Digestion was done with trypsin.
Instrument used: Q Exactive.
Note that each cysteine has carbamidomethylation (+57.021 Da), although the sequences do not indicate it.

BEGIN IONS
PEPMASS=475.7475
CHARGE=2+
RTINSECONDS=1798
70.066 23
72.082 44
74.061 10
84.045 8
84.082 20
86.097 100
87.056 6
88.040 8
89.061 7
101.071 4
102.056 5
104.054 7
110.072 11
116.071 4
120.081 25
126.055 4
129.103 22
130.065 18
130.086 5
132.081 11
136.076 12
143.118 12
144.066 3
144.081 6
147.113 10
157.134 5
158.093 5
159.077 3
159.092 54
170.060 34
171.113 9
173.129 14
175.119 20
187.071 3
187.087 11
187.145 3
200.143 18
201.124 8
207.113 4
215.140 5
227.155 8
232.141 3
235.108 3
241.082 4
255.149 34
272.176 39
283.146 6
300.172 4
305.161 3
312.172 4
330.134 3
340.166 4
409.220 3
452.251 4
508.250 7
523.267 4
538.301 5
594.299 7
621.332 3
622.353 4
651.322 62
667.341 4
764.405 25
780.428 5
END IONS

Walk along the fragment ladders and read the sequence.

Precursor m/z = 475.7475, charge = 2+, neutral mass = 949.480 Da.

From a start of water plus a proton (19.018), the y ions read from the C-terminal end:
y1 175.119: +156.101 = R
y3 409.220: +234.101 = a gap consistent with A + Y, or F + S, or H + P
y4 523.267: +114.047 = N
y5 594.299: +71.032 = A
y6 651.322: +57.023 = G
y7 764.405: +113.083 = L/I
From the last y ion to the whole peptide (MH+): 186.08 = W

The steps fix WLGAN{234.101}R, where a mass stands for residues that they leave open. Mass does not tell L from I, so L stands for either.

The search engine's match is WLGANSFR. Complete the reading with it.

234.101 = SF (calculated 234.100)
Whole peptide: calculated 949.477 Da, measured 949.480.

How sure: 99%
Labelled peaks: 175.12 = y1+ +R, 409.22 = y3+ +SF, 523.27 = y4+ +N, 594.30 = y5+ +A, 651.32 = y6+ +G, 764.41 = y7+ +L, 300.17 = b2+ +WL, 158.09 = y1-NH3+, 305.16 = y2-NH3+, 272.18 = a2+, 143.12 = int. LG-CO, 171.11 = int. LG, 207.11 = int. SF-CO, 235.11 = int. SF, 86.10 = immonium L/I, 87.06 = immonium N, 120.08 = immonium F, 159.09 = immonium W